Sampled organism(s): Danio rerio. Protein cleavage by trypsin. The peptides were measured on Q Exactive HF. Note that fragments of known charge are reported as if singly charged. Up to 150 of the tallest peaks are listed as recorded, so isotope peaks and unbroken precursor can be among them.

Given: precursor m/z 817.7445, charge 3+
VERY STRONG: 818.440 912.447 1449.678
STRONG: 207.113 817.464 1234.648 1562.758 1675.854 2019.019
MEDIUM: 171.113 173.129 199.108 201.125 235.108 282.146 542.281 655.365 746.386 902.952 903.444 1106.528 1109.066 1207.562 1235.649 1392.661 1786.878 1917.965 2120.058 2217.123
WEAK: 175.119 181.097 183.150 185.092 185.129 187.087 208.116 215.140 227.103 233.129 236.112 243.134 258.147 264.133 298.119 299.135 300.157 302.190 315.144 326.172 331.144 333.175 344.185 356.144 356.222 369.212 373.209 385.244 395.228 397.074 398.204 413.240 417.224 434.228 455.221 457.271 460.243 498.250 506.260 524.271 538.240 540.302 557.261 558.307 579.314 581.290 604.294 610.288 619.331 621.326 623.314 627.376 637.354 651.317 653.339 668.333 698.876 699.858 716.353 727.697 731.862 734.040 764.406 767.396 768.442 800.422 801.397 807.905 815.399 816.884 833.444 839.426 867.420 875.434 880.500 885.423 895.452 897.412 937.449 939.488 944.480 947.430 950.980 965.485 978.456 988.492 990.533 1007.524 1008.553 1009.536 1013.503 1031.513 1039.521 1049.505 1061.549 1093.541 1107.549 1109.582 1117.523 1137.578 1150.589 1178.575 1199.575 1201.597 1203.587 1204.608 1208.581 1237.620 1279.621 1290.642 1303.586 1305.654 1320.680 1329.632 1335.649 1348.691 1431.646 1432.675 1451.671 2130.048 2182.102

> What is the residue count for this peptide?
23 residues in total.

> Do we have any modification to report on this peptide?
No modifications to list.

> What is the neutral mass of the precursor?
The expression (m/z − 1.00728) × 3 evaluates to 2450.212 Da.

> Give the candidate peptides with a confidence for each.
AYPTTLELIGGQTGHPFSFTGEK
Reliability: 99%
Other possibilities: none close

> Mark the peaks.
333.18 y3, 434.23 y4, 581.29 y5, 668.33 y6, 815.40 y7, 912.45 y8, 1049.51 y9, 1106.53 y10, 1207.56 y11, 604.29 y11(2+), 1335.65 y12, 1392.66 y13, 1449.68 y14, 1562.76 y15, 1675.85 y16, 902.95 y17(2+), 1917.97 y18, 2019.02 y19, 2120.06 y20, 2217.12 y21, 1109.07 y21(2+), 235.11 b2, 258.15 y2-H2O, 282.15 y5-H2O(2+), 1031.51 y9-H2O, 1431.65 y14-H2O, 1432.68 y14-NH3, 1786.88 y17-H2O, 950.98 y18-NH3(2+), 207.11 a2, 171.11 internal IG, 181.10 internal PT-H2O, 199.11 internal PT, 215.14 internal TL, 243.13 internal LE, 300.16 internal PTT, 326.17 internal TLE-H2O, 344.19 internal TLE, 413.24 internal PTTL, 542.28 internal PTTLE, 655.37 internal PTTLEL, 208.12 a2 13C, 236.11 b2 13C

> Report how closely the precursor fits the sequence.
The error is 0.0 ppm relative to the theoretical m/z of 817.7445.

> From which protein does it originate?
Natterin-like isoform X1 (ntrnl2, A0AC58G0Q7), residues 47 to 69.

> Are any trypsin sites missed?
Zero missed sites.